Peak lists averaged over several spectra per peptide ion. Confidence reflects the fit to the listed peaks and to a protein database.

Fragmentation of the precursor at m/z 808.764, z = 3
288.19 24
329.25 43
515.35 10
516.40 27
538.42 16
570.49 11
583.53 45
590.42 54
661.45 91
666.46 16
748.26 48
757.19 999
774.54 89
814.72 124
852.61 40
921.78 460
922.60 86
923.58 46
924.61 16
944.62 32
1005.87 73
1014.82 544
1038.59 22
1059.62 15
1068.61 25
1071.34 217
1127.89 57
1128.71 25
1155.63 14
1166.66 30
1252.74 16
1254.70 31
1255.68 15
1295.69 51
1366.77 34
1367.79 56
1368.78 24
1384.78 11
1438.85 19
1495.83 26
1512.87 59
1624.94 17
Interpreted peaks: y3-H2O at 329.25, b5 at 583.53, y5 at 590.42, y6 at 661.45, y14++ at 757.19, y7 at 774.54, y15++ at 814.72, y17++ at 921.78, y9 at 944.62, y18++ at 1014.82, y10 at 1059.62, y19++ at 1071.34, y20++ at 1127.89, y14-NH3 at 1495.83, y14 at 1512.87
Candidate: AVILWTLDPAERDAVLANEEAK [99%]
Modified residues: none
Backbone bonds with an ion: 11 of 21
Order not fixed by the main ion series: A1-V2, T6-L7, P9-R12, A14-V15, N18-K22

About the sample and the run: This sample is of Zea mays origin. Fragmentation method: HCD. Fragment m/z values are accurate only to about 0.5.